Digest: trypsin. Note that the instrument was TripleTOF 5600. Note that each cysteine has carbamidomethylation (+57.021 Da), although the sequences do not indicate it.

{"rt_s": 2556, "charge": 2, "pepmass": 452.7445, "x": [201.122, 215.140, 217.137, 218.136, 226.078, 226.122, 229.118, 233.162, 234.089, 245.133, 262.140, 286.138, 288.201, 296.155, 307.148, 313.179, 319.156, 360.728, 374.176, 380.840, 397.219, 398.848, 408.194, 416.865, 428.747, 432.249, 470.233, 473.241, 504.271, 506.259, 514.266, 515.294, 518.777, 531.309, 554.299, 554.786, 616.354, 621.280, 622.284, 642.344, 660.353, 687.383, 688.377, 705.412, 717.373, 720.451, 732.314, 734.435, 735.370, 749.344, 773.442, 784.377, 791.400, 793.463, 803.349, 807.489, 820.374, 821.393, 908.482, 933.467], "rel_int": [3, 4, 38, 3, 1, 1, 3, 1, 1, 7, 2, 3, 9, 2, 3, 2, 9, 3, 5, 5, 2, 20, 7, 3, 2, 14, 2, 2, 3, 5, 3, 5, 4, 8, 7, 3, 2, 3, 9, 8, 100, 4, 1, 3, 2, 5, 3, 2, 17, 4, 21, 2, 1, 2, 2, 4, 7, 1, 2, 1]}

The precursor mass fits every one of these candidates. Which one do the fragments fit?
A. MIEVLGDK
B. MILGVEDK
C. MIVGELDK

The answer is A. Ion types: b and y; matched: 9 for A, 4 for B and 5 for C.

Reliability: 0.99
Peaks accounted for:
* 201.12 = EV-CO internal
* 217.14 = a2
* 229.12 = EV internal
* 245.13 = b2
* 262.14 = y2
* 286.14 = LGD internal
* 319.16 = y3
* 374.18 = b3
* 432.25 = y4
* 473.24 = b4
* 531.31 = y5
* 642.34 = y6-H2O
* 660.35 = y6
* 773.44 = y7